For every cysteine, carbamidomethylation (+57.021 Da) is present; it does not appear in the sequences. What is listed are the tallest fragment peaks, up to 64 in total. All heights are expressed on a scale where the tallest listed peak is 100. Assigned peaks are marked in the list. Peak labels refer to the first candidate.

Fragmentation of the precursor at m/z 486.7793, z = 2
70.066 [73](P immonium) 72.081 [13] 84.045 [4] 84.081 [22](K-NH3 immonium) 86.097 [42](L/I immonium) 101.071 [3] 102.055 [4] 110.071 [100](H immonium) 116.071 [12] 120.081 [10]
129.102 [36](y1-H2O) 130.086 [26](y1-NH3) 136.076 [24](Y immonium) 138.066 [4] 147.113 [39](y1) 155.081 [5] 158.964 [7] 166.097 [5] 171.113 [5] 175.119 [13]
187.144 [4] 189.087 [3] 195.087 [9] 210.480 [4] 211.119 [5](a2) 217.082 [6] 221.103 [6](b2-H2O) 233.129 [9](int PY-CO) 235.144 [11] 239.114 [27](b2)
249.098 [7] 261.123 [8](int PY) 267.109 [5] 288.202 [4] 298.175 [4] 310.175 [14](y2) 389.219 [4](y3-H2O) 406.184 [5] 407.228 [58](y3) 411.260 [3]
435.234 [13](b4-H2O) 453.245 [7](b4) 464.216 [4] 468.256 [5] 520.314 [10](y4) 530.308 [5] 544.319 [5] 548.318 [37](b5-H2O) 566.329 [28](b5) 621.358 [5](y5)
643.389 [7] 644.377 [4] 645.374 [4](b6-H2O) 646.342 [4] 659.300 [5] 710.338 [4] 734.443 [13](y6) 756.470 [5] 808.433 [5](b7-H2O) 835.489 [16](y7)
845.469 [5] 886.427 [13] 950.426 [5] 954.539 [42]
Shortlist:
  HTITLPYK, probability 0.99
Modified residues: none; Molecular formula: C46H73N11O12; Theoretical neutral mass: 971.5440 Da; Precursor error: +0.0 ppm; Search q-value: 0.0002; Source protein: Transcription termination factor FttA (fttA, A0A2K5ANQ1); Position in protein: 344-351; Taxon: Candidatus Nitrosocaldus; Observed mass: 971.544 Da; Order not shown by the fragments: none

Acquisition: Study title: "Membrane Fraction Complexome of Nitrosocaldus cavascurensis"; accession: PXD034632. organism=Candidatus Nitrosocaldus cavascurensis. The study investigates the subunit composition of the archaeal ammonia monooxygenase (AMO) complex using blue-native PAGE complexome profiling of membrane protein complexes. This dataset covers the thermophilic ammonia-oxidizing archaeon Nitrosocaldus cavascurensis, grown as a bioreactor batch culture; selected gel bands from one membrane preparation were analysed by mass spectrometry. Recorded for this sample: material: cell membrane fraction; medium: freshwater medium with 1 mM ammonium chloride and 1 mM pyruvate; setting: bioreactor batch culture at 68 °C, pH 7.0; extract: n-dodecyl-beta-D-maltoside solubilized membrane proteins, blue-native PAGE gel bands. The peptides come from proteins digested with trypsin. Acquisition instrument: Q Exactive HF. Fragment peaks have been charge-reduced to 1+ wherever their charge could be determined.